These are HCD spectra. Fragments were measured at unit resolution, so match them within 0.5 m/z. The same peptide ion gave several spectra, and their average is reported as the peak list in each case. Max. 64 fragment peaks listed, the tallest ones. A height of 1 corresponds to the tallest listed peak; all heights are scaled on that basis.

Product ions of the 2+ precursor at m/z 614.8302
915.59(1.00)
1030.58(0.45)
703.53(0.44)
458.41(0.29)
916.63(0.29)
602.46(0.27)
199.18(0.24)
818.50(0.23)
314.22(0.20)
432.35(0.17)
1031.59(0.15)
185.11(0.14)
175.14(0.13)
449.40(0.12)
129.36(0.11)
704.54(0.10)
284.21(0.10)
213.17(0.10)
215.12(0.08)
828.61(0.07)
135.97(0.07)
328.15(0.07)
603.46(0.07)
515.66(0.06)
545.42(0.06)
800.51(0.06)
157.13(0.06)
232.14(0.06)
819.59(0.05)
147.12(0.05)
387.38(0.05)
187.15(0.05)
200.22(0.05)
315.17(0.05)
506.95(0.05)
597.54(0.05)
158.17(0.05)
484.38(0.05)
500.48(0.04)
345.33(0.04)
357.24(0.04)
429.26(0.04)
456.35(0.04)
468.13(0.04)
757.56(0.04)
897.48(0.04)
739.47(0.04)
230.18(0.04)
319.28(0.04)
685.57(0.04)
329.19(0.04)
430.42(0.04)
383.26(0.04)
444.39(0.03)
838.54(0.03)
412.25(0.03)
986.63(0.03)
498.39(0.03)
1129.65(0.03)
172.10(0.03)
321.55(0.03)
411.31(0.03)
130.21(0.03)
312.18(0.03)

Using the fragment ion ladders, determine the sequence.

Given a precursor m/z of 614.8302 and a charge of 2+, the neutral mass equals 1227.646 Da.

The y-ion series, read from the C-terminus, with a start of 19.018 (water plus a proton):
y1 175.14: +156.12 = R
y2 232.14: +57.00 = G
y3 345.33: +113.19 = L/I
y4 432.35: +87.02 = S
y5 545.42: +113.07 = L/I
y6 602.46: +57.04 = G
y7 703.53: +101.07 = T
y8 818.50: +114.97 = D
y9 915.59: +97.09 = P
y10 1030.58: +114.99 = D
y11 1129.65: +99.07 = V
Gap from the last y ion to MH+: 99.00 = V

b series, N-terminal end first, starting from the mass of a proton (1.007):
b2 199.18: +198.17 = tentatively P + T, or V + V, order unknown
b3 314.22: +115.04 = D
b4 411.31: +97.09 = P

The peptide comes out as VVDPDTGLSLGR, calculated mass 1227.646 Da. The mass differences alone cannot distinguish L from I.

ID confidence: 0.99
Annotated peaks:
m/z 915.59: y9
m/z 1030.58: y10
m/z 703.53: y7
m/z 458.41: y9^2+
m/z 916.63: y9 13C
m/z 602.46: y6
m/z 199.18: b2
m/z 818.50: y8
m/z 314.22: b3
m/z 432.35: y4
m/z 1031.59: y10 13C
m/z 175.14: y1
m/z 449.40: y9-18^2+
m/z 704.54: y7 13C
m/z 215.12: y2-17
m/z 603.46: y6 13C
m/z 545.42: y5
m/z 800.51: y8-18
m/z 157.13: y1-18
m/z 232.14: y2
m/z 819.59: y8 13C
m/z 345.33: y3
m/z 897.48: y9-18
m/z 383.26: a4
m/z 498.39: a5
m/z 1129.65: y11
m/z 411.31: b4